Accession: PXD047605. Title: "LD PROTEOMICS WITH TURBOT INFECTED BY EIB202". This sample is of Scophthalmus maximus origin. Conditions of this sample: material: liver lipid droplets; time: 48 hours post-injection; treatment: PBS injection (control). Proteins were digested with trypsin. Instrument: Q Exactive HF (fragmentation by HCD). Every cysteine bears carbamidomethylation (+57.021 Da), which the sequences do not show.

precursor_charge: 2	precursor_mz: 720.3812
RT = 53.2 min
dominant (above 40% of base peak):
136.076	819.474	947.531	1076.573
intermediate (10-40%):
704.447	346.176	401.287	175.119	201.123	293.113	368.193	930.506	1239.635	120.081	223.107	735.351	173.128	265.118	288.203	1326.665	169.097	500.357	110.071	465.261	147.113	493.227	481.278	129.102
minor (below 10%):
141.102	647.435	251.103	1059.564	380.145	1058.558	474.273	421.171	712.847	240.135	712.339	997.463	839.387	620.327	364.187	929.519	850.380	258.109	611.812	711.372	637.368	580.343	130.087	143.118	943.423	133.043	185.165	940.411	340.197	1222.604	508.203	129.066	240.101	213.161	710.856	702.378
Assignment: LSYEQN(deam)GFVLIR, 0.99
Formula: C66H102N16O20
Share of listed intensity explained: 77%
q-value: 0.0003
Observed mass: 1438.748 Da
Order not fixed by the main ion series: G7-F8
Ions assigned: Imm-F at 120.081; Imm-Y at 136.076; a2 at 173.128; y1 at 175.119; VL-CO internal at 185.165; b2 at 201.123; VL internal at 213.161; SY-CO internal at 223.107; SY internal at 251.103; EQ internal at 258.109; YE-CO internal at 265.118; y2 at 288.203; YE internal at 293.113; b3-H2O at 346.176; b3 at 364.187; SYE internal at 380.145; y3 at 401.287; YEQ internal at 421.171; y8(2+) at 474.273; b4 at 493.227; y4 at 500.357; SYEQ internal at 508.203; y10-NH3(2+) at 611.812; y10(2+) at 620.327; y6 at 704.447; prec-H2O(2+) at 711.372; y7 at 819.474; y8-NH3 at 930.506; b8 at 940.411; y8 at 947.531; y9-H2O at 1058.558; y9-H2O 13C at 1059.564; y9 at 1076.573; y10-NH3 at 1222.604; y10 at 1239.635; y11 at 1326.665